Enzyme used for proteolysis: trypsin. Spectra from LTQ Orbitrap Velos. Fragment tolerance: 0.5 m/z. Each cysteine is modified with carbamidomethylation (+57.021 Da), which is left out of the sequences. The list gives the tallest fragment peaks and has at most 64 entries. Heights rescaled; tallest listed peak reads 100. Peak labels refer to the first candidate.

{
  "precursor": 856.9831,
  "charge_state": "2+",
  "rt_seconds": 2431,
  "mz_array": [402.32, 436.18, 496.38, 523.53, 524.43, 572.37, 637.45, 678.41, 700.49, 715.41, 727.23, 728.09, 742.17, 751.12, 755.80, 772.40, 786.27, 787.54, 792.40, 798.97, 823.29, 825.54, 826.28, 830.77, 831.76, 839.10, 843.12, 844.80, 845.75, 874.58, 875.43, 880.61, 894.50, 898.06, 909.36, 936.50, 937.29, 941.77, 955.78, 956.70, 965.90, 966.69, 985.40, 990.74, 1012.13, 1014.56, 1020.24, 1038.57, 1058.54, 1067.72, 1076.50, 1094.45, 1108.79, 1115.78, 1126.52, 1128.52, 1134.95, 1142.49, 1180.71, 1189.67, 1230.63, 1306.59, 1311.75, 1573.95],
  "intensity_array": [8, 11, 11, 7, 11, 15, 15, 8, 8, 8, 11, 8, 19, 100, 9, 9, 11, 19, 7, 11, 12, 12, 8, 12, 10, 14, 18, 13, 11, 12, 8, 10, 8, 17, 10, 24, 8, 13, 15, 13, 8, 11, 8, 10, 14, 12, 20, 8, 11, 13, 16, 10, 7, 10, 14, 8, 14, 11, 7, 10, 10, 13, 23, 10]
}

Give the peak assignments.
402.32 is y3 +NLR, 572.37 is y5 +GI, 700.49 is y6 +Q, 787.54 is y7 +S, 874.58 is y8 +S, 1076.50 is y10 +DS, 1189.67 is y11 +L, 751.12 is y14++ +PTL, 524.43 is b5, 637.45 is b6 +L, 1311.75 is b13, 1058.54 is y10-H2O, 1180.71 is b12-H2O, 496.38 is a5, 985.40 is a10, 875.43 is y8 M+1

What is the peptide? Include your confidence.
VLPTLLDSSSQGINLR
Assignment confidence: secure
Other candidates: none found

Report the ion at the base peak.
m/z 751.12 = y14++; the last 14 residues (PTLLDSSSQGINLR), charge 2+.

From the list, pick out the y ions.
y3, y5, y6, y7, y8, y10, y11 and y14.